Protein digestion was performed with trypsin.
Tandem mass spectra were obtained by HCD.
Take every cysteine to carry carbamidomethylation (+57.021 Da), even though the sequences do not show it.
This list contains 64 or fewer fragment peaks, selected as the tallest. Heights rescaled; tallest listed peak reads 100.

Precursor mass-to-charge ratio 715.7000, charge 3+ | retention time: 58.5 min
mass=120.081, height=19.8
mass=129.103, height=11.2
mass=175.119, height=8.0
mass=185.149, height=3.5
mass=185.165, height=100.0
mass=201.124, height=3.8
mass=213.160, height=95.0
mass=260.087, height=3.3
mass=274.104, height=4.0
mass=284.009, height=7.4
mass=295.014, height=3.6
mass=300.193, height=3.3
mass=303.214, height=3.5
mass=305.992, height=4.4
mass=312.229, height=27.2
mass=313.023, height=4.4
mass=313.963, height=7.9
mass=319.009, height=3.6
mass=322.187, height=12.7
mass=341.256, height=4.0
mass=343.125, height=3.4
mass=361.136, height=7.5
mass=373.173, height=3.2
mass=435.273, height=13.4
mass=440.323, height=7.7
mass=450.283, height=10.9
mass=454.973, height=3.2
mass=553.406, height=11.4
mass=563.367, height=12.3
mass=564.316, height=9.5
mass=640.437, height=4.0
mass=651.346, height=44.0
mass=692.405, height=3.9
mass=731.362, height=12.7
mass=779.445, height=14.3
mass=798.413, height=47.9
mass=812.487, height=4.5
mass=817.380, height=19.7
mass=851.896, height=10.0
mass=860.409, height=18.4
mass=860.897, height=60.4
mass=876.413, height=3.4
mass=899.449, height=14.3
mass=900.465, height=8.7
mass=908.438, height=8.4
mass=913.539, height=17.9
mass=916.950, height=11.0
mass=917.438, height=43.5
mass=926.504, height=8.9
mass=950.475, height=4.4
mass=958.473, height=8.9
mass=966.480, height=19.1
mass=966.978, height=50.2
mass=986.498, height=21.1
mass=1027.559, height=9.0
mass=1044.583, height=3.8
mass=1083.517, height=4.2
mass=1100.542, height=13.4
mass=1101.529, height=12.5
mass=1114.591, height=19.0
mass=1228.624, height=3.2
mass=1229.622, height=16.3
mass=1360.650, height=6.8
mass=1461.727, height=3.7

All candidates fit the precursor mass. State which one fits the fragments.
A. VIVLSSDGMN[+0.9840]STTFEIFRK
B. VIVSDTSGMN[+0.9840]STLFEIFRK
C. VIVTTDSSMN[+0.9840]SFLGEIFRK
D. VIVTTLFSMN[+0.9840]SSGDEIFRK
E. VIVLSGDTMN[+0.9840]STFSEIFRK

Result: E, VIVLSGDTMN[+0.9840]STFSEIFRK. Matched b and y ions by option: 10 for A, 8 for B, 8 for C, 8 for D and 17 for E.

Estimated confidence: 99%
Peak labels: 303.214 y2, 450.283 y3, 563.367 y4, 692.405 y5, 779.445 y6, 926.504 y7, 1027.559 y8, 1114.591 y9, 1229.622 y10, 1360.650 y11, 731.362 y12 2+, 817.380 y14 2+, 860.897 y15 2+, 917.438 y16 2+, 966.978 y17 2+, 213.160 b2, 312.229 b3, 129.103 y1-H2O, 851.896 y15-H2O 2+, 908.438 y16-H2O 2+, 1100.542 b11-H2O, 185.165 a2, 201.124 internal LS, 260.087 internal SGD, 274.104 internal GDT, 300.193 internal VLS, 361.136 internal SGDT, 373.173 internal LSGD, 120.081 imm(F)